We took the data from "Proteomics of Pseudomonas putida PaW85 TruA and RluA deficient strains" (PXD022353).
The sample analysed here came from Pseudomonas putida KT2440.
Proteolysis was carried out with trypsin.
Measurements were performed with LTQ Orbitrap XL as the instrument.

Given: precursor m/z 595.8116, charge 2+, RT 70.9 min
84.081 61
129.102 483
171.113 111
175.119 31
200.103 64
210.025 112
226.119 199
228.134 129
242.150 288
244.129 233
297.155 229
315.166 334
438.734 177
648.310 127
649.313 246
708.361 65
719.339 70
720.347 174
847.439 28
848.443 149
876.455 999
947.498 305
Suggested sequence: DKAPAFAEVSR [0.90]
Mods: none
Species: Pseudomonas putida
Neutral mass: 1189.609 Da
Residues the ladder does not order: D1-K2, P4-A5, F6-S10
Assignments: 84.081 -> imm(K-NH3); 175.119 -> y(1); 226.119 -> b(2)-H2O; 244.129 -> b(2); 297.155 -> b(3)-H2O; 315.166 -> b(3); 438.734 -> y(8)++; 708.361 -> y(6); 876.455 -> y(8); 947.498 -> y(9)